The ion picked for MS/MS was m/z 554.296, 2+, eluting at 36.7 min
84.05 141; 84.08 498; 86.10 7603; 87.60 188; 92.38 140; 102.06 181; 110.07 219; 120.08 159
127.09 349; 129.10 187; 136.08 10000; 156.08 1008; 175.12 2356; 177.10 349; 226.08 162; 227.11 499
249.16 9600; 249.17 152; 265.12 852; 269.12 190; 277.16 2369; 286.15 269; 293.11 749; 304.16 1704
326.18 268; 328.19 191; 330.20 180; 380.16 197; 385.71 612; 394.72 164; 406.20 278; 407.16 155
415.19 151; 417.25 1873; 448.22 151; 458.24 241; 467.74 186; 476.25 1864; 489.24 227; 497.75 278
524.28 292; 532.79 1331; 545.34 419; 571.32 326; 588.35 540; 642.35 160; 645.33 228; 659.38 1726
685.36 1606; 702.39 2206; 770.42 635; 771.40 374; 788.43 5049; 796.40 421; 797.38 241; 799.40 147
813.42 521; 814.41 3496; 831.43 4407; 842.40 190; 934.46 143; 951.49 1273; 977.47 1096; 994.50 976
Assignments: 136.08 is immonium Y, 249.16 is a2, 86.10 is immonium L/I, 831.43 is y6, 814.41 is y6-NH3, 277.16 is b2, 175.12 is y1, 702.39 is y5, 417.25 is y3, 304.16 is y2, 685.36 is y5-NH3, 977.47 is y7-NH3, 994.50 is y7, 265.12 is internal-YE-CO, 293.11 is internal-YE, 588.35 is y4, 813.42 is y6-H2O, 571.32 is y4-NH3, 406.20 is b3, 497.75 is y7++, 286.15 is y2-H2O, 489.24 is y7-NH3++, 102.06 is immonium E, 407.16 is internal-YEN, 415.19 is internal-ENK[+43.0058], 84.05 is immonium E-H2O
Candidate: LYENK[+43.0058]IER [90%]
Molecular formula: C48H78N14O16
Calculated mass: 1106.5720 Da
Backbone bonds with an ion: 7 of 7
Observed mass: 1106.577 Da
Order taken from the database: none

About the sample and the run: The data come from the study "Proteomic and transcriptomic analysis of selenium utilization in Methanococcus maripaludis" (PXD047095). The specimen is from Methanococcus maripaludis. Sample details: strain: JJ (DSM 2067); genome: CP026606; material: cells; medium: McSe medium. Digest: trypsin. The peptide ions were fragmented by HCD; the mass spectrometer was Q Exactive.